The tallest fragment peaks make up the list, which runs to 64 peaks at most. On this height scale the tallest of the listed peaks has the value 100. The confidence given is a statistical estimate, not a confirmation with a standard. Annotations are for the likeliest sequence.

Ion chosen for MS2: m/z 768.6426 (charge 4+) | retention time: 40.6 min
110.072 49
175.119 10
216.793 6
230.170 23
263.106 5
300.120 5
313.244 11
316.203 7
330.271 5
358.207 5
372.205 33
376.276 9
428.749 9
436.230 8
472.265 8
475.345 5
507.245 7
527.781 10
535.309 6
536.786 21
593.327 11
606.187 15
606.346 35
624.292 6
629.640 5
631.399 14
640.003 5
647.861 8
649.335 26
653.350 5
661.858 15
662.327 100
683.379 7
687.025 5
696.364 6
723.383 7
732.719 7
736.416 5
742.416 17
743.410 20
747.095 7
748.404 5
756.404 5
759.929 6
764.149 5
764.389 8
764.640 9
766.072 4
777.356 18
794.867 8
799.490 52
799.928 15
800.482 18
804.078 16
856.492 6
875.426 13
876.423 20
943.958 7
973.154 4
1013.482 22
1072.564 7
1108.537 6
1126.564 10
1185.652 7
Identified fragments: y5 = 662.327, H immonium = 110.072, b4 = 606.346, b5++ = 372.205, b13+++ = 649.335, tag ion = 230.170, y8 = 1013.482, b8++ = 536.786, b5 = 743.410, y7 = 876.423, y6 = 777.356, y10++ = 742.416, b17+++ = 804.078, b10++ = 661.858, y11++ = 799.928, y12++ = 875.426, b9++ = 593.327, b8-H2O++ = 527.781, y1 = 175.119, y9 = 1126.564, b6++ = 428.749, parent-NH3++++ iso1 = 764.640, b7++ = 472.265, parent-NH3++++ = 764.389, b12++ = 794.867, y3 = 436.230, b9 = 1185.652, y8++ = 507.245, y13++ = 943.958, b8 = 1072.564, b15+++ = 732.719, y16++ = 1108.537, b6 = 856.492, b3 = 535.309, b14+++ = 687.025, y13+++ = 629.640
Call: (tmt)-GTFAHLSELHC(triox)DK(tmt)LHVDPENFR, 0.90
Modifications: a TMT 6/10/11-plex tag on the N-terminus, trioxidation on C11 and a TMT 6/10/11-plex tag on K13
Elemental formula: C129[13C]8H209N35[15N]2O41S
Theoretical neutral mass: 3070.5336 Da
Precursor error: +2.5 ppm
Matched intensity: 71%
Backbone bonds with an ion: 17 of 21

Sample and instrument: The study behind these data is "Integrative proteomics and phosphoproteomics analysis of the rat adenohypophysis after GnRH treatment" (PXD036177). The biological material was derived from Rattus norvegicus. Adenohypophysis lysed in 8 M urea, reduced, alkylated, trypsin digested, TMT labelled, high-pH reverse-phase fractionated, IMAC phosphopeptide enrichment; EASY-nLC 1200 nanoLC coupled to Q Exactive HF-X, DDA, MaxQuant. The sample: material: adenohypophysis; multiplexed conditions: negative control and GnRH (gonadorelin) treated. Digestion of the proteins employed trypsin. The spectra were recorded with HCD fragmentation.